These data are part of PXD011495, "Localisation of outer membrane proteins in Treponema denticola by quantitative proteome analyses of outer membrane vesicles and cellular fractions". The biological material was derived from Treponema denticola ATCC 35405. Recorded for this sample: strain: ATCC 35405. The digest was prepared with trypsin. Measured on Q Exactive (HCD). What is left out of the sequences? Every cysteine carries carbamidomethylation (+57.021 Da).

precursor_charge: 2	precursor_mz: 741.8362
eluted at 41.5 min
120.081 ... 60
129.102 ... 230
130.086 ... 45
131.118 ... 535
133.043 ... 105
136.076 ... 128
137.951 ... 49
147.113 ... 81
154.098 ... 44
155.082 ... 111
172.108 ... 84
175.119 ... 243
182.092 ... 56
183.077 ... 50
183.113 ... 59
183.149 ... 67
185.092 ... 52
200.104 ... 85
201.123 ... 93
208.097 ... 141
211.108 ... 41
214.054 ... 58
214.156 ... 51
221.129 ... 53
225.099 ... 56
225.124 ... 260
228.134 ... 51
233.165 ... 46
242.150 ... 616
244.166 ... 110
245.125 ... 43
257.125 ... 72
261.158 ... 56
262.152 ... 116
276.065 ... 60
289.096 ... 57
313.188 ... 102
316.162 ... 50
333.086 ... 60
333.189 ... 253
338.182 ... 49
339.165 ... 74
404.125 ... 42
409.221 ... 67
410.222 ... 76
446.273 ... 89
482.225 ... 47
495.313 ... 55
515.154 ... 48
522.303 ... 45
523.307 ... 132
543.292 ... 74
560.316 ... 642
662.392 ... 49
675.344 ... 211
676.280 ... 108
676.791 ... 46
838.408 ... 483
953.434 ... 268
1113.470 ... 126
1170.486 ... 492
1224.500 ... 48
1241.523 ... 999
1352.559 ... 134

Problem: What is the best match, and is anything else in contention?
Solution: IQAGCDYDNIASR
Confidence: 99%

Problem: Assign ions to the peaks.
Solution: imm. C(cam) at 133.043, imm. Y at 136.076, internal-QA-CO at 172.108, y1 at 175.119, internal-QA at 200.104, a2 at 214.156, b2-NH3 at 225.124, internal-NI at 228.134, b2 at 242.150, y2-NH3 at 245.125, internal-QAG at 257.125, y2 at 262.152, internal-CD at 276.065, internal-AGC at 289.096, b3 at 313.188, y3-NH3 at 316.162, internal-GCD at 333.086, y3 at 333.189, internal-AGCD at 404.125, y4 at 446.273, y5-NH3 at 543.292, y5 at 560.316, y6 at 675.344, y7 at 838.408, y8 at 953.434, y9 at 1113.470, y10 at 1170.486, y11-NH3 at 1224.500, y11 at 1241.523, y12-NH3 at 1352.559

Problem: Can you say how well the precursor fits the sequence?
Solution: With a calculated m/z of 741.8357, the error comes to +0.6 ppm.

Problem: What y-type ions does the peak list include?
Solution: y1, y2, y3, y4, y5, y6, y7, y8, y9, y10 and y11.

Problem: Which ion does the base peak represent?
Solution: The peak at m/z 1241.523 is y11: the last 11 residues (AGCDYDNIASR), charge 1+.